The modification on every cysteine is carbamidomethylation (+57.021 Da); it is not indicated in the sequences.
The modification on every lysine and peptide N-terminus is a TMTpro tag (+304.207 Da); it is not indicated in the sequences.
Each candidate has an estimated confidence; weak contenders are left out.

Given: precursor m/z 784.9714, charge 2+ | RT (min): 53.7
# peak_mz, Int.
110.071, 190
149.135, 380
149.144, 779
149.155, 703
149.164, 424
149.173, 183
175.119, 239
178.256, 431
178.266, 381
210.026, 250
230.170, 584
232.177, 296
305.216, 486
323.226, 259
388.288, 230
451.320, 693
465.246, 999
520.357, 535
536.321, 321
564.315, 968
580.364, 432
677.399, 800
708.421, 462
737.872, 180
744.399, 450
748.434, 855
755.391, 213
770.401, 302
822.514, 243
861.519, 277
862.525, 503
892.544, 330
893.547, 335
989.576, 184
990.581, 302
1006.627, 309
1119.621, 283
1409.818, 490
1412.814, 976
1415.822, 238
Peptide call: CVIALQEK
Confidence: 0.99
Competing matches: none in contention
Modified residues: only the fixed ones; Calculated mass: 1567.9253 Da; Share of listed intensity explained: 41%; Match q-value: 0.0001; Neutral mass: 1567.928 Da; Residues whose order the peaks leave open: none
What each peak is:
- 451.32: y1
- 580.36: y2
- 708.42: y3
- 892.54: y5
- 465.25: b1
- 564.32: b2
- 677.40: b3
- 748.43: b4
- 861.52: b5
- 989.58: b6
- 536.32: a2
- 305.22: intact tag
- 893.55: y5 isotope

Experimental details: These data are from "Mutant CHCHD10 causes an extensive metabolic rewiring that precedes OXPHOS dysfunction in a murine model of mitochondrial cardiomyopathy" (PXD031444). The sample analysed here came from Mus musculus. The sample: material: heart. Protease: trypsin. Which instrument and fragmentation? Orbitrap Fusion Lumos and HCD.